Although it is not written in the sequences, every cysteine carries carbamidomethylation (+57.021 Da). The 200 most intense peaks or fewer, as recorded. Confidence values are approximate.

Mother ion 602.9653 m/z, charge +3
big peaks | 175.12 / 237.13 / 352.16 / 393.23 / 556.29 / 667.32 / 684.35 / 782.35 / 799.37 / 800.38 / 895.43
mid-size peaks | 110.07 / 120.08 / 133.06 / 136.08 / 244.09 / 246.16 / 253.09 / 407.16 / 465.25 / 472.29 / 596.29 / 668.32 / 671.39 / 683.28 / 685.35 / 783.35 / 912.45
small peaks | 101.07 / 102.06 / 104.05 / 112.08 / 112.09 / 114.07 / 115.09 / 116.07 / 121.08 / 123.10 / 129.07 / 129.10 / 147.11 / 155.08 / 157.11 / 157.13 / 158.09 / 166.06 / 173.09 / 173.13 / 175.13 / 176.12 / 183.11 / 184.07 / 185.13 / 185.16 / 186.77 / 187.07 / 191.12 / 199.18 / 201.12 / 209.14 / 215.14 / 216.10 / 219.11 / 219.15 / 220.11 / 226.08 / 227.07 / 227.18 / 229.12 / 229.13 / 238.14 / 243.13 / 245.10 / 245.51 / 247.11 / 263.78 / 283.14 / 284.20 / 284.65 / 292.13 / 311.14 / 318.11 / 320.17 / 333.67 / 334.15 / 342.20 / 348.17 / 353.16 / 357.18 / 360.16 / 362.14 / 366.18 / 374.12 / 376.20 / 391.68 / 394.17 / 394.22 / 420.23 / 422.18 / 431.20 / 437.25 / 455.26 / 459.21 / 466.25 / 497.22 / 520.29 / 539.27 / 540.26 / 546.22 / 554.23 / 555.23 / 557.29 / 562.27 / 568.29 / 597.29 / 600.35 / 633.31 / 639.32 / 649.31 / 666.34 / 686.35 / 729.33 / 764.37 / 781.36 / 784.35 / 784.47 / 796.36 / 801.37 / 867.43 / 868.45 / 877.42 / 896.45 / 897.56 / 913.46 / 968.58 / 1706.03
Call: VHDLMADLIDQYFAR
Probability: 99%
Close rivals: none found
Modified residues: none
Elemental formula: C81H123N21O24S
Calculated mass: 1805.8771 Da
Mass error: -1.6 ppm
Bonds covered: 13 of 14
Organism: Neurospora crassa
Residues the ladder does not order: V1-H2
Assignments: 175.12 y(1) +R, 246.16 y(2) +A, 393.23 y(3) +F, 556.29 y(4) +Y, 684.35 y(5) +Q, 799.37 y(6) +D, 912.45 y(7) +I, 237.13 b(2) +VH, 352.16 b(3) +D, 465.25 b(4) +L, 596.29 b(5) +M, 667.32 b(6) +A, 782.35 b(7) +D, 391.68 b(7)++, 895.43 b(8) +L, 562.27 b(10)++ +ID, 157.11 y(1)-H2O, 158.09 y(1)-NH3, 229.13 y(2)-NH3, 376.20 y(3)-NH3, 539.27 y(4)-NH3, 334.15 b(3)-H2O, 649.31 b(6)-H2O, 877.42 b(8)-H2O, 209.14 a(2), 437.25 a(4), 568.29 a(5), 187.07 internal AD, 191.12 internal FA-CO, 199.18 internal LI-CO, 201.12 internal DL-CO, 216.10 internal DQ-CO, 219.11 internal FA, 227.18 internal LI, 229.12 internal DL, 244.09 internal DQ, 253.09 internal HD, 283.14 internal YF-CO, 292.13 internal QY, 311.14 internal YF, 318.11 internal MAD, 342.20 internal DLI, 357.18 internal IDQ, 366.18 internal HDL, 407.16 internal DQY, 431.20 internal DLMA, 497.22 internal HDLM, 554.23 internal DQYF, 101.07 immonium Q, 104.05 immonium M, 110.07 immonium H, 112.09 immonium R-NH3, 120.08 immonium F, 136.08 immonium Y, 121.08 immonium F iso1, 176.12 y(1) iso1, 238.14 b(2) iso1, 245.10 internal DQ iso1, 353.16 b(3) iso1, 466.25 b(4) iso1, 557.29 y(4) iso1, 597.29 b(5) iso1, 668.32 b(6) iso1, 685.35 y(5) iso1, 686.35 y(5) iso2, 783.35 b(7) iso1, 800.38 y(6) iso1, 913.46 y(7) iso1

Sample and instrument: organism=Neurospora crassa. Sample conditions: strain: FGSC 2489; genotype: wild type; medium: Vogel's salts, pre-grown on 2% sucrose; treatment: cellobiose; dose: 0.5%; time: 2 minute. Proteins were proteolysed with trypsin. MS/MS acquired on Q Exactive.